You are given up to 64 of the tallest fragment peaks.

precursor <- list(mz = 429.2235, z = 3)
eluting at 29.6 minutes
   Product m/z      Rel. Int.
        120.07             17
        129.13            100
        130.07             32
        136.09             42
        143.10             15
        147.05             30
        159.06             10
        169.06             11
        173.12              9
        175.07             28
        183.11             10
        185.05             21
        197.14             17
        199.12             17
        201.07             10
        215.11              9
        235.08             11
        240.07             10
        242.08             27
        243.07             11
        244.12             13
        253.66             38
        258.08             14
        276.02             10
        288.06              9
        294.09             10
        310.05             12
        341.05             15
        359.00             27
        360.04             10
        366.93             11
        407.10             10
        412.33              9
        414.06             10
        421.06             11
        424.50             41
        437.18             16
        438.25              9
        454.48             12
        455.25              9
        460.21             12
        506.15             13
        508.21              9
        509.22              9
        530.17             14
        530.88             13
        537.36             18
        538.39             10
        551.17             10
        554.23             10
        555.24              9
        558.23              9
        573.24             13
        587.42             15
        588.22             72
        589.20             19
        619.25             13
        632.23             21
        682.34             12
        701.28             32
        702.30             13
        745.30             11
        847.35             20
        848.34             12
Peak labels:
y1-H2O	129.13
Y immonium	136.09
b7^2	424.50
b4^2	253.66
y1	147.05
b7	847.35
b4 or b8^2	506.15
b5	619.25
b7 13C	848.34
b6^2	366.93
y4	554.23
y2	276.02
b2	294.09
Interpretation: HRPDLIDYEK, very strong
PTMs: none
Error: +1.9 ppm
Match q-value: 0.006
Order not fixed by the main ion series: H1-R2, P3-D4

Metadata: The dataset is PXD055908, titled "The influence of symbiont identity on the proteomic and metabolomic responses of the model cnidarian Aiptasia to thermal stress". Taxon: Exaiptasia diaphana. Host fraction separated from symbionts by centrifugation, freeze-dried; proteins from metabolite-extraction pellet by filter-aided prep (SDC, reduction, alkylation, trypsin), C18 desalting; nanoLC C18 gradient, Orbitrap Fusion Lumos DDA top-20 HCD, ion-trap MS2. Recorded for this sample: material: host tissue fraction (symbionts removed). Digestion: trypsin. The spectra come from Orbitrap Fusion Lumos, and fragmentation was by HCD. Fragments were measured at unit resolution, so match them within 0.5 m/z.